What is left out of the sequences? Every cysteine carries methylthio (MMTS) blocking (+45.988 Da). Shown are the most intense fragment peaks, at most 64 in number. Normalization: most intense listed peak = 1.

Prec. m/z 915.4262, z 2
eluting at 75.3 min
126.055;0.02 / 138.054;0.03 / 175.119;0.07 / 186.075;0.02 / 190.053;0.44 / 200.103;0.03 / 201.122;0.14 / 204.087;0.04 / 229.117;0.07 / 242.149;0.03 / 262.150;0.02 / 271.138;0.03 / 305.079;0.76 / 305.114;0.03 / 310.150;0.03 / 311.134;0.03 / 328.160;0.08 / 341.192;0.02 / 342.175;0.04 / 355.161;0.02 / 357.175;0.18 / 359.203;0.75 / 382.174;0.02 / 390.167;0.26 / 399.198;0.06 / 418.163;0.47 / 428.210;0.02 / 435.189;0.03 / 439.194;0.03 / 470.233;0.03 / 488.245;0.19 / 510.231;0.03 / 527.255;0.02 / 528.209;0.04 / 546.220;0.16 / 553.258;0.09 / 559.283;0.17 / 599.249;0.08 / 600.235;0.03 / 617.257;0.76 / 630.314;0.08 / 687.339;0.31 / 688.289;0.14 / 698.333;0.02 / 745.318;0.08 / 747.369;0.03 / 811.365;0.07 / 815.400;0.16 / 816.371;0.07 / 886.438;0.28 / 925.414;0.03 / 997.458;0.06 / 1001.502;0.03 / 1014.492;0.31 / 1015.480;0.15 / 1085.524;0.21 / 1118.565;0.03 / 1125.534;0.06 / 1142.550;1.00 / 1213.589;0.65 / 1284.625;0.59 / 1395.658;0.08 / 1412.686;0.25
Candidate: [Acetyl]-M[Oxidation]DLQAAGAQAQGAAEPSR
Match confidence: 99%
Chemical formula: C73H120N24O29S | Calculated mass: 1828.8374 Da | Bond coverage: 17 of 17 | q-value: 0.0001 | Protein: Coordinator of PRMT5 and differentiation stimulator (COPRS, Q9NQ92) | Residues: 1-18 | Residues whose order the peaks leave open: none
Fragment matches: 175.119 (y1+), 190.053 (b1+), 200.103 (int(QA)), 201.122 (int(DL-CO)), 229.117 (int(DL)), 242.149 (int(LQ)), 262.150 (y2+), 271.138 (int(QAA)), 305.079 (b2+), 328.160 (int(QAQ)), 341.192 (y3-H2O+), 342.175 (y3-NH3+), 357.175 (int(DLQ)), 359.203 (y3+), 390.167 (a3+), 399.198 (int(AQAQ)), 418.163 (b3+), 428.210 (int(DLQA)), 470.233 (y4-H2O+), 488.245 (y4+), 528.209 (b4-H2O+), 546.220 (b4+), 553.258 (b5-CH4SO+), 559.283 (y5+), 599.249 (b5-H2O+), 600.235 (b5-NH3+), 617.257 (b5+), 630.314 (y6+), 687.339 (y7+), 688.289 (b6+), 698.333 (y15-NH3++), 745.318 (b7+), 815.400 (y8+), 886.438 (y9+), 1014.492 (y10+), 1085.524 (y11+), 1125.534 (y12-NH3+), 1142.550 (y12+), 1213.589 (y13+), 1284.625 (y14+), 1395.658 (y15-NH3+), 1412.686 (y15+)

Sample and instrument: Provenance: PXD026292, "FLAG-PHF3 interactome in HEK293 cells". The sample derives from Homo sapiens. Sample conditions: strain: HEK293T; material: cells (anti-FLAG immunoprecipitate); treatment: empty vector control; time: 48 h after transfection; extract: glycine eluate, trypsin digest. Proteolysis: trypsin. Instrument: Q Exactive; fragmentation: HCD.